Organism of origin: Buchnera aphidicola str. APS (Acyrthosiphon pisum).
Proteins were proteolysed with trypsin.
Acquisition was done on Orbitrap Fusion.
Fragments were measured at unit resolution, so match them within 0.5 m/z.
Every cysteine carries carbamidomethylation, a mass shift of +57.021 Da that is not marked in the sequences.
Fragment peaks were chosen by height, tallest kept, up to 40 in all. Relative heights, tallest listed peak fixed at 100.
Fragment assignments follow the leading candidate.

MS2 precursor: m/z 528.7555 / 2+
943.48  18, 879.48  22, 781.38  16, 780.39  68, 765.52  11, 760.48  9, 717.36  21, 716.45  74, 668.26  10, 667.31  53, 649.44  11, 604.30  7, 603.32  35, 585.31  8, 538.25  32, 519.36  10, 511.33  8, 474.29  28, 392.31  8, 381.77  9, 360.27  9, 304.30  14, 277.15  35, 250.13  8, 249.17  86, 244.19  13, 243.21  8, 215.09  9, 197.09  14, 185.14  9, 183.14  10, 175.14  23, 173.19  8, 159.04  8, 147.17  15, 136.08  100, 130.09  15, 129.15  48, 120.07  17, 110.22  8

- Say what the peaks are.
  {"y_1 +R": 175.14, "y_2 +E": 304.30, "y_4 +SM(ox)": 538.25, "y_5 +E": 667.31, "y_6 +I": 780.39, "y_7 +Y": 943.48, "b_2 +LY": 277.15, "b_4 +IE": 519.36, "y_6-H2O 2+": 381.77, "a_2": 249.17, "imm. Y": 136.08, "y_5 13C": 668.26, "y_6 13C": 781.38}

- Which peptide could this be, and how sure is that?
  - LYIESM(ox)ER: very strong

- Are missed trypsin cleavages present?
  No missed sites.

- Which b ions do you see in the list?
  b2 and b4.